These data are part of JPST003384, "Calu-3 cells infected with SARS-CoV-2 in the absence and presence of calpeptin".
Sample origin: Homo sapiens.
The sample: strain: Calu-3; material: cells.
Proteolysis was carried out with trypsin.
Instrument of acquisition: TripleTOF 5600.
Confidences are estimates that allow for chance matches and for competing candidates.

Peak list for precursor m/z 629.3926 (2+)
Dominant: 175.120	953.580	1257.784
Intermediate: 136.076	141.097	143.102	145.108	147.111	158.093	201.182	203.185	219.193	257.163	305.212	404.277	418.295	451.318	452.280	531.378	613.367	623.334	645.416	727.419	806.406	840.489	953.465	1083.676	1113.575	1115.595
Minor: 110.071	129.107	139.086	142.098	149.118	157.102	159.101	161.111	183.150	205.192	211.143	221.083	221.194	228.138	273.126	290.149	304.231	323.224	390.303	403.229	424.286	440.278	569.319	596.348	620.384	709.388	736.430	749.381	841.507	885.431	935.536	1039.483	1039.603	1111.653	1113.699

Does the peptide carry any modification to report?
Yes, the following: an iTRAQ 8-plex tag on the N-terminus.

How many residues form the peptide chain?
8 residues.

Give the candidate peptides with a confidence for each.
[+304.2054]-ILNPLLDR
P(correct): 0.99
Alternatives: none

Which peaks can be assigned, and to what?
m/z 175.120: y1
m/z 290.149: y2
m/z 403.229: y3
m/z 613.367: y5
m/z 727.419: y6
m/z 840.489: y7
m/z 418.295: b1
m/z 531.378: b2
m/z 645.416: b3
m/z 1083.676: b7
m/z 158.093: y1-NH3
m/z 596.348: y5-NH3
m/z 709.388: y6-H2O
m/z 390.303: a1
m/z 620.384: prec-H2O++
m/z 1257.784: prec
m/z 305.212: tag ion

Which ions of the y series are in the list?
y1, y2, y3, y5, y6 and y7.

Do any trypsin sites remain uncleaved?
The peptide contains none.

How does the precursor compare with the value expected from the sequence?
That is an error of -4.2 ppm, since the calculated m/z is 629.3952.

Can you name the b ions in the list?
b1, b2, b3 and b7.